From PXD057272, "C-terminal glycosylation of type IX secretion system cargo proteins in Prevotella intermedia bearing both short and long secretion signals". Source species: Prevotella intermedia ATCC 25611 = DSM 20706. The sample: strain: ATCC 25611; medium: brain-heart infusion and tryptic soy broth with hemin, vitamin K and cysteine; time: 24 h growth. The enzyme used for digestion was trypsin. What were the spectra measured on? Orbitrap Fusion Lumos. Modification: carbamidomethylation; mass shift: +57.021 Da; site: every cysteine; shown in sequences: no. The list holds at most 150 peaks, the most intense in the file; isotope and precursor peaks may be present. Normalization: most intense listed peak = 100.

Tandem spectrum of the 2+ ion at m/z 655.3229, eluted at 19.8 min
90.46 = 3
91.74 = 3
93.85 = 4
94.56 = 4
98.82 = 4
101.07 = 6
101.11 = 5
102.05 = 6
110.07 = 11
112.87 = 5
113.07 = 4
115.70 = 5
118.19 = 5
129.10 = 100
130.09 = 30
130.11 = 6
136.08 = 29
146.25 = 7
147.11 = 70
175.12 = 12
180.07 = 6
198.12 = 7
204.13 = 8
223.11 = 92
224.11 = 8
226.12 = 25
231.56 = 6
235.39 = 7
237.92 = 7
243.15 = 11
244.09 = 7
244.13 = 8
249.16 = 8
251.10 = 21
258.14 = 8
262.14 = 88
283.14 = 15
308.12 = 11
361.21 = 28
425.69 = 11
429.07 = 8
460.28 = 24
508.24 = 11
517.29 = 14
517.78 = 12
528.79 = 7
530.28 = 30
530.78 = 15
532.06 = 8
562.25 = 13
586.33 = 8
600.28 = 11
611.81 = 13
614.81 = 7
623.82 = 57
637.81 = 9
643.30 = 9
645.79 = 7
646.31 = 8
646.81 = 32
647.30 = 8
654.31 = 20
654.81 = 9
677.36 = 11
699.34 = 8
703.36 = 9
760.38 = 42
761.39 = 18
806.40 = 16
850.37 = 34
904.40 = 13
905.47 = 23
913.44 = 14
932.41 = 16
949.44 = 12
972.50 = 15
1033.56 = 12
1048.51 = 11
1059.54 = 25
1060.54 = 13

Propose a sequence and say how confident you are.
SYGNKGQDVVDK, 99%

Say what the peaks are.
101.07 -> imm. Q | 101.11 -> imm. K | 129.10 -> y1-H2O | 130.09 -> y1-NH3 | 130.11 -> y1-H2O iso1 | 136.08 -> imm. Y | 147.11 -> y1 | 223.11 -> a2 | 224.11 -> a2 iso1 | 243.15 -> internal NK | 244.09 -> internal QD | 244.13 -> y2-H2O | 251.10 -> b2 | 262.14 -> y2 | 308.12 -> b3 | 361.21 -> y3 | 425.69 -> b8^2+ | 460.28 -> y4 | 530.28 -> y10^2+ | 530.78 -> y10^2+ iso1 | 611.81 -> y11^2+ | 646.81 -> parent-NH3^2+ | 703.36 -> y6 | 760.38 -> y7 | 761.39 -> y7 iso1 | 850.37 -> b8 | 932.41 -> b9-NH3 | 949.44 -> b9 | 1048.51 -> b10 | 1059.54 -> y10 | 1060.54 -> y10 iso1
Likely also present: YIKVESSEAKR, charge 2, m/z 655.36; its peaks: 175.12 -> y1 | 677.36 -> y6 | 806.40 -> y7 | 905.47 -> y8 | 1033.56 -> y9